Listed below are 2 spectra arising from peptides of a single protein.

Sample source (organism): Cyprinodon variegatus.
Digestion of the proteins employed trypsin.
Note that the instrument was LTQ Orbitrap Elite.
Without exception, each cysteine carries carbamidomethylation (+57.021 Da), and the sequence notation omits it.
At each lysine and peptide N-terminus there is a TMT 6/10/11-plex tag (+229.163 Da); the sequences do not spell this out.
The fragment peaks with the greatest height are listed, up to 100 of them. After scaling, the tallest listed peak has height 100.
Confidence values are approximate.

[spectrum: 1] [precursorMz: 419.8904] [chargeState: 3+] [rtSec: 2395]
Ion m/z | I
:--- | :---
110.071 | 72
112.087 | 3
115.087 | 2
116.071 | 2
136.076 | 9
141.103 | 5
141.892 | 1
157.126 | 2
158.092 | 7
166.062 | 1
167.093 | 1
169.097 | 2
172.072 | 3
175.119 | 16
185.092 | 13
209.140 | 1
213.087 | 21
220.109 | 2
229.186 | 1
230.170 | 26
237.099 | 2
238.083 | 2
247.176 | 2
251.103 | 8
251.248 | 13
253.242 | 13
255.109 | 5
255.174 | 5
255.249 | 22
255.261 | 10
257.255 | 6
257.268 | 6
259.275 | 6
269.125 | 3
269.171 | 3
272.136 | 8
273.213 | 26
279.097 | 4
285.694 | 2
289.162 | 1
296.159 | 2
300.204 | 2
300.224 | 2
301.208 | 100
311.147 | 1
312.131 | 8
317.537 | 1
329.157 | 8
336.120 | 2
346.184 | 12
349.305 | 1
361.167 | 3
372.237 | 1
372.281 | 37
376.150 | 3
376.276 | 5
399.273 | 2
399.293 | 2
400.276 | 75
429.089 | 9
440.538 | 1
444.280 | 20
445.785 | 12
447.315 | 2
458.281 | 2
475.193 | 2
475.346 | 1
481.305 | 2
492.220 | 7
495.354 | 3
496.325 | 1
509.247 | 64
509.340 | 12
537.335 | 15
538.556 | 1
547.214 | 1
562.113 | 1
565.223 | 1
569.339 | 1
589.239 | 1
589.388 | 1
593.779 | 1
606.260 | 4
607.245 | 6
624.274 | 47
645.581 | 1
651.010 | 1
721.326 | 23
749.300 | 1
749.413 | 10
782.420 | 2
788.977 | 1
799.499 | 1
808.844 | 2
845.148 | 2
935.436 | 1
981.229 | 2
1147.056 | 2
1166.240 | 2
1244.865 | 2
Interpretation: AVHPDYGNR
Estimated confidence: 99%
Peaks accounted for: Imm-H = 110.071; Imm-R-NH3 = 112.087; Imm-Y = 136.076; y1-NH3 = 158.092; int. GN = 172.072; y1 = 175.119; int. PD-CO = 185.092; int. PD = 213.087; tag ion = 230.170; int. DY-CO = 251.103; b3++ = 269.171; y2-NH3 = 272.136; a1 = 273.213; int. DY = 279.097; y2 = 289.162; b1 = 301.208; y3-NH3 = 329.157; int. DYG = 336.120; y3 = 346.184; y6++ = 361.167; a2 = 372.281; int. PDY = 376.150; b2 = 400.276; y4-NH3 = 492.220; y4 = 509.247; a3 = 509.340; b3 = 537.335; int. PDYGN = 547.214; y5-H2O = 606.260; y5-NH3 = 607.245; y5 = 624.274; y6 = 721.326; b5 = 749.413

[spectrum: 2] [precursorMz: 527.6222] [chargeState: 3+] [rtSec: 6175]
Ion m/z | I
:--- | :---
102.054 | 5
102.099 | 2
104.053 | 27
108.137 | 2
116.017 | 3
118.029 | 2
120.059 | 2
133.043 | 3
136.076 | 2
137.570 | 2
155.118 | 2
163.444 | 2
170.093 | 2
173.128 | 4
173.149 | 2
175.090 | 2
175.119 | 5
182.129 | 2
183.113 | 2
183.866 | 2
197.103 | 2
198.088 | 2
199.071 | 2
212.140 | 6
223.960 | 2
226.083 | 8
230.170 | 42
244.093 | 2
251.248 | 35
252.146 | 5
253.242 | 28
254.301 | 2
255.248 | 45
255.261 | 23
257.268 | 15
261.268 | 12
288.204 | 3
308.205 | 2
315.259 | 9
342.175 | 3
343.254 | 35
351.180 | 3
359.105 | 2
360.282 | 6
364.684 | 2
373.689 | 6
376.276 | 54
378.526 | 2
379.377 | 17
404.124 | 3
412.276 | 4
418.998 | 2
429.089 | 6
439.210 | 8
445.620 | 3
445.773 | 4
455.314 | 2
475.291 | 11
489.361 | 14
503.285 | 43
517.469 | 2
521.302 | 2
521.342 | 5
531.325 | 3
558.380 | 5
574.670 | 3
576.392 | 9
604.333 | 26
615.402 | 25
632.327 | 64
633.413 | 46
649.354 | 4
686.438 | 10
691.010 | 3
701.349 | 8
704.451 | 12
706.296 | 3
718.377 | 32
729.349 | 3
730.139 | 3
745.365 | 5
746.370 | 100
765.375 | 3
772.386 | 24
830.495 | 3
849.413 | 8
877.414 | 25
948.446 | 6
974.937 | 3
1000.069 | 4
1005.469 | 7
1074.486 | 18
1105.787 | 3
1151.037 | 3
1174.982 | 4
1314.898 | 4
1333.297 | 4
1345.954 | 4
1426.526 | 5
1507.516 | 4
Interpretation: LCENMAGSLK
Estimated confidence: 99%
Peaks accounted for: Imm-E = 102.054; Imm-M = 104.053; Imm-C(cam) = 133.043; int. EN-H2O = 226.083; tag ion = 230.170; int. EN = 244.093; y4-H2O++ = 308.205; a1 = 315.259; b1 = 343.254; y1 = 376.276; int. CEN = 404.124; a2 = 475.291; y2 = 489.361; b2 = 503.285; y3-H2O = 558.380; y3 = 576.392; a3 = 604.333; y4-H2O = 615.402; b3 = 632.327; y4 = 633.413; y5-H2O = 686.438; y5 = 704.451; a4 = 718.377; b4-NH3 = 729.349; b4 = 746.370; a5 = 849.413; b5 = 877.414; b6 = 948.446; b7 = 1005.469; b8-H2O = 1074.486

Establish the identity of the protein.
Catalase (A0A3Q2EEA2).

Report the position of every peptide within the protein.
LCENMAGSLK (459-468), AVHPDYGNR (484-492).

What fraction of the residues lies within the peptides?
They cover 4% of the protein, 19 of its 527 residues.